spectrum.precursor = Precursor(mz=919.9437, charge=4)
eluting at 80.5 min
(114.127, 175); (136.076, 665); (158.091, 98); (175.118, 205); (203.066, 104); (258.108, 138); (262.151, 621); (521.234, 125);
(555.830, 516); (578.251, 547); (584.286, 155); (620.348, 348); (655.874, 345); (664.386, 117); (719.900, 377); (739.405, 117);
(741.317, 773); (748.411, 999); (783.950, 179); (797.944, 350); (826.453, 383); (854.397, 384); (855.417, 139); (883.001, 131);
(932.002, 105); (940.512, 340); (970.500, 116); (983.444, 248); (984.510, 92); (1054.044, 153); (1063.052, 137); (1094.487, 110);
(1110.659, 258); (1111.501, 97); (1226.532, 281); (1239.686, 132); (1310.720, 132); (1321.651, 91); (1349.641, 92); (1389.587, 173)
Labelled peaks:
m/z 175.118: y1
m/z 262.151: y2
m/z 521.234: y5
m/z 578.251: y6
m/z 741.317: y7
m/z 854.397: y8
m/z 983.444: y9
m/z 1111.501: y10
m/z 1226.532: y11
m/z 1389.587: y12
m/z 1110.659: b10
m/z 555.830: b10^2
m/z 1239.686: b11
m/z 620.348: b11^2
m/z 1310.720: b12
m/z 655.874: b12^2
m/z 719.900: b13^2
m/z 748.411: b14^2
m/z 797.944: b15^2
m/z 826.453: b16^2
m/z 883.001: b17^2
m/z 940.512: b18^2
m/z 1063.052: b21^2
m/z 158.091: y1-NH3
m/z 1094.487: y10-NH3
m/z 739.405: b14-H2O^2
m/z 932.002: b18-NH3^2
m/z 1054.044: b21-H2O^2
m/z 203.066: internal DS
m/z 258.108: internal QE
m/z 136.076: imm. Y
Plausible peptides:
1. EIQGK(me2)K(me2)AALDEAQGVGLDSTGYYDQEIYGGSDSR (fair)

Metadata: The sample derives from Mus musculus. Recorded for this sample: strain: C57BL/6; material: primary cortical neurons (embryonic, 7 days in vitro); medium: neurobasal medium with B27; extract: N-terminal peptide enrichment (TAILS); fraction: fraction 2. Enzyme: trypsin. Fragment spectra were generated by HCD and measured on LTQ Orbitrap.